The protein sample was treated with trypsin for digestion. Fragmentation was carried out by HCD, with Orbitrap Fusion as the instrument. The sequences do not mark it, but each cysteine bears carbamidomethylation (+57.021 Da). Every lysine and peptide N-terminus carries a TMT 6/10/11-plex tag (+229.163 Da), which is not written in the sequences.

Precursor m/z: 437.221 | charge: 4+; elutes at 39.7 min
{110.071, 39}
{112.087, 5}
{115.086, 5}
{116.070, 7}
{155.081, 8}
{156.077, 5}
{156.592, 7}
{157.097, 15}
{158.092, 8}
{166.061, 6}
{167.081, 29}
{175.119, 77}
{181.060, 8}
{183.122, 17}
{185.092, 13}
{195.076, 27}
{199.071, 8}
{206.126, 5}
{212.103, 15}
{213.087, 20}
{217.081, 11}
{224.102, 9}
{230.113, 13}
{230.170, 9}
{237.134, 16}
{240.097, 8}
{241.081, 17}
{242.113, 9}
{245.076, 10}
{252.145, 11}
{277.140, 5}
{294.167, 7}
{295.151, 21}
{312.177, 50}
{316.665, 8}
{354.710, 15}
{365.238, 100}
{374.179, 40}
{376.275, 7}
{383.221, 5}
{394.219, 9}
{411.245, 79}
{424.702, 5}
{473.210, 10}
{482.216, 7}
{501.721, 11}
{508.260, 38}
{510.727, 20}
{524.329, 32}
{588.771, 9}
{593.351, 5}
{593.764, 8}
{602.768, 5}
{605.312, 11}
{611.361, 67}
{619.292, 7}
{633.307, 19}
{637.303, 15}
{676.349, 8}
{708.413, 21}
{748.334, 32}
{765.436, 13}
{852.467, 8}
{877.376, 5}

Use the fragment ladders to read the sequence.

From precursor m/z 437.221 and charge 4+, the neutral mass comes to 1744.855 Da.

The y-ion series, read from the C-terminus, with a start of 19.018 (water plus a proton):
y1 175.119: +156.101 = R
y2 312.177: +137.058 = H
y3 411.245: +99.068 = V
y4 524.329: +113.084 = L/I
y5 611.361: +87.032 = S
y6 708.413: +97.052 = P
y7 765.436: +57.023 = G
y8 852.467: +87.031 = S
Step from the final y ion to the whole peptide (MH+): 893.40 = a stretch of undetermined residues

These steps get as far as [893.40]SGPSLVHR, leaving the gaps open. I and L are not distinguished.

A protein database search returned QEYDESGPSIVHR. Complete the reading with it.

- [TMT6plex]-QEYDE: calculated 893.397, observed 893.40
Its calculated mass is 1744.858 Da, and the precursor gives 1744.855.

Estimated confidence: 99%
Fragment matches: 110.07 imm H; 112.09 imm R-NH3; 155.08 internal GP; 156.59 y2++; 157.10 internal PS-CO; 158.09 y1-NH3; 167.08 internal PS-H2O; 175.12 y1; 185.09 internal PS; 199.07 internal ES-H2O; 206.13 y3++; 217.08 internal ES; 224.10 internal SGP-H2O; 230.17 cleaved tag; 237.13 internal VH; 242.11 internal SGP; 245.08 internal DE; 294.17 y2-H2O; 295.15 y2-NH3; 312.18 y2; 354.71 y6++; 383.22 y7++; 394.22 y3-NH3; 411.25 y3; 524.33 y4; 593.35 y5-H2O; 611.36 y5; 633.31 b3-NH3; 708.41 y6; 748.33 b4-NH3; 765.44 y7; 852.47 y8; 877.38 b5-NH3